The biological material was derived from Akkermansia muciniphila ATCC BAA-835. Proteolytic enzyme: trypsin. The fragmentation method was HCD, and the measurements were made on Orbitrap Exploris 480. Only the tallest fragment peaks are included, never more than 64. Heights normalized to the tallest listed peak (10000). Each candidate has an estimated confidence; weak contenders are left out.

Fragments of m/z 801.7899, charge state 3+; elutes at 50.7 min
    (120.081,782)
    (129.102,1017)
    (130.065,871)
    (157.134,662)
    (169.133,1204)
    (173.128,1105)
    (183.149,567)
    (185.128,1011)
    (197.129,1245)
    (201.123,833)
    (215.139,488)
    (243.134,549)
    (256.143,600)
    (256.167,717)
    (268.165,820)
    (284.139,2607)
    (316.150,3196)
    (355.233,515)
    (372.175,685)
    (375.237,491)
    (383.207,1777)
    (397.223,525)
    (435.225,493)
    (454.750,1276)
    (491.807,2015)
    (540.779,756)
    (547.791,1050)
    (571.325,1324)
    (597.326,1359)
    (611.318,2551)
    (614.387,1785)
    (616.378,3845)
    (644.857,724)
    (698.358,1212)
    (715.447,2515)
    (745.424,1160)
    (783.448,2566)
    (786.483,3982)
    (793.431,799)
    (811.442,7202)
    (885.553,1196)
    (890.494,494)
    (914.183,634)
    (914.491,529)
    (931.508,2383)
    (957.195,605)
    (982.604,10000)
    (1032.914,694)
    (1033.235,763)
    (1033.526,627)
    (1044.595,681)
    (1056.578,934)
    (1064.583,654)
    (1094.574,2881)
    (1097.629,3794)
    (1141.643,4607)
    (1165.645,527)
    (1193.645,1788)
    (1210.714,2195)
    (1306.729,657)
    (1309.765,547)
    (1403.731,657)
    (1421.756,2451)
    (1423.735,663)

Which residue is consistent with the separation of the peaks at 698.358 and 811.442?
The gap is 113.084, which matches leucine or isoleucine (L/I), residue mass 113.084.

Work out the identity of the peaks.
m/z 157.13: internal AL-CO
m/z 169.13: internal PV-CO
m/z 185.13: internal AL
m/z 197.13: internal PV
m/z 256.14: internal PW-CO
m/z 268.17: internal PVA
m/z 284.14: internal PW
m/z 375.24: y3
m/z 383.21: internal PWV
m/z 397.22: b7-H2O 2+
m/z 454.75: b8 2+
m/z 491.81: y10 2+
m/z 547.79: b9 2+
m/z 597.33: b10 2+
m/z 611.32: internal PWVLD
m/z 616.38: y6
m/z 644.86: b11-H2O 2+
m/z 698.36: b6
m/z 715.45: y7
m/z 783.45: a7
m/z 786.48: y8
m/z 793.43: b7-H2O
m/z 811.44: b7
m/z 885.55: y9
m/z 914.49: b17-NH3 2+
m/z 982.60: y10
m/z 1094.57: b9
m/z 1097.63: y11
m/z 1165.65: a10
m/z 1193.65: b10
m/z 1210.71: y12
m/z 1306.73: b11
m/z 1421.76: b12

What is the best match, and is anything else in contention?
- EANRLNIPWVLDPVAVGALSLR | 99%
Probable second peptide in the scan: SLDFPIWMPSALVK/2 at m/z 802.43, with b2 201.12, b3 316.15, y6 614.39, y7 745.42, y8 931.51, y9 1044.60, y10 1141.64, y12 1403.73